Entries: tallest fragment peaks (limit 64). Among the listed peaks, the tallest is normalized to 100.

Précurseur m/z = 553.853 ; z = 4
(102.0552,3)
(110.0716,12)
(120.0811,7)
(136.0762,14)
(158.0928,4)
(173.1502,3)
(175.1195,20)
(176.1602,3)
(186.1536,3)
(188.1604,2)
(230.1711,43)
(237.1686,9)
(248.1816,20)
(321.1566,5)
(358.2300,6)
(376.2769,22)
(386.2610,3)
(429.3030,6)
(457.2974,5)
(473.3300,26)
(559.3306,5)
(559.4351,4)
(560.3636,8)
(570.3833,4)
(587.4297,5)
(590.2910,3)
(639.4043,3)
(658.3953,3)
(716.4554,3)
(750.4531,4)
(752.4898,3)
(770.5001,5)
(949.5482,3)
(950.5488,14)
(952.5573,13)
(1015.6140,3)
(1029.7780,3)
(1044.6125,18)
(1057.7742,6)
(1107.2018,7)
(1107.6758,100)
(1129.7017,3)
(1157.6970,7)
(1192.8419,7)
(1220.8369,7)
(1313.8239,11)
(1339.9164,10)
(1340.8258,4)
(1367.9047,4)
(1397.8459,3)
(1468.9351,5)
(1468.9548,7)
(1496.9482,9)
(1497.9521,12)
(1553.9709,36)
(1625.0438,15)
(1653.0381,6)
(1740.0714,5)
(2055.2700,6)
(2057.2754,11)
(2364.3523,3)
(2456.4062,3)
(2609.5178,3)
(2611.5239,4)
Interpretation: (tmt)-K(tmt)IK(tmt)YFEGVSPK(tmt)
Conf.: 99%
Formula: C94[13C]16H178N18[15N]4O24
Cleavages seen: 9 of 10
Protein's organism: Homo sapiens
Measured neutral mass: 2211.383 Da
Fragment annotation: 102.06 -> Imm-E, 120.08 -> Imm-F, 136.08 -> Imm-Y, 230.17 -> tag ion, 237.17 -> y2^2, 376.28 -> y1, 473.33 -> y2, 559.44 -> a1, 560.36 -> y3, 587.43 -> b1, 716.46 -> y5, 1029.78 -> a3, 1057.77 -> b3, 1192.84 -> a4, 1220.84 -> b4, 1339.92 -> a5, 1367.90 -> b5, 1468.95 -> a6, 1496.95 -> b6, 1497.95 -> b6 isotope, 1553.97 -> b7, 1625.04 -> a8, 1653.04 -> b8, 1740.07 -> b9

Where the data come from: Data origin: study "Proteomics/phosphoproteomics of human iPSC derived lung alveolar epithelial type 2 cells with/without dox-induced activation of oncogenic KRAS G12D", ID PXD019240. The sample was taken from Homo sapiens. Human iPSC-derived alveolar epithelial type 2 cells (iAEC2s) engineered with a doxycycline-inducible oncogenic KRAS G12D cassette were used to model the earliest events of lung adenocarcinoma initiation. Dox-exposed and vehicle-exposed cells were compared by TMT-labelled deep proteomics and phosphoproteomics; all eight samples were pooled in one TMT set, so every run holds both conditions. The sample: strain: iPSC line with NKX2-1 GFP and SFTPC tdTomato reporters; material: iPSC-derived alveolar epithelial type 2 cells; genotype: doxycycline-inducible KRAS G12D in AAVS1; extract: whole proteome; tmt mix: doxycycline vs vehicle. The proteins underwent trypsin digestion. For these measurements the instrument was Q Exactive HF-X. Peaks come from MaxQuant's processed lists, in which most multiply charged fragments are given as 1+.